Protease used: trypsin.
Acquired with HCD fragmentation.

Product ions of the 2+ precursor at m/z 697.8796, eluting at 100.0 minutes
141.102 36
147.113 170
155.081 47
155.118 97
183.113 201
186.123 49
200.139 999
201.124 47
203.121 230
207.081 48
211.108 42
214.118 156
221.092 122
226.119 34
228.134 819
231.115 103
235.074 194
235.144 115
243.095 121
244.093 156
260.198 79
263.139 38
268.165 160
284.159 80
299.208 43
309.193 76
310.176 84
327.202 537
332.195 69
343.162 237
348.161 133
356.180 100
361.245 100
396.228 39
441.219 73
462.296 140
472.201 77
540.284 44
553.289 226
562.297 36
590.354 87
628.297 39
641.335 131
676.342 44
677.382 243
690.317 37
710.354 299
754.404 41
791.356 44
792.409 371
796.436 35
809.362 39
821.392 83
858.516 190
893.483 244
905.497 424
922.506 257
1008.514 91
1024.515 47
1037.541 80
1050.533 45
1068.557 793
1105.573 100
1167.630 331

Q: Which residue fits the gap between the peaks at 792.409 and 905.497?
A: Gap: 113.088 | Match: leucine or isoleucine (L/I) | Residue mass: 113.084

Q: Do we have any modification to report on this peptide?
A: Modifications to report: none.

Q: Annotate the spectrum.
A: y1 at 147.113 | y2 at 260.198 | y3 at 361.245 | y4 at 462.296 | y6 at 590.354 | y7 at 677.382 | y8 at 792.409 | y9 at 905.497 | y10 at 1068.557 | y11 at 1167.630 | b2 at 228.134 | b3 at 327.202 | y10-18 at 1050.533 | b2-17 at 211.108 | b3-18 at 309.193 | b3-17 at 310.176 | a2 at 200.139 | a3 at 299.208 | int(VY-28) at 235.144 | int(VY) at 263.139

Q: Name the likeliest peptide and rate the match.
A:
#1 NLVYLDSGATTLK (near certain, 99%)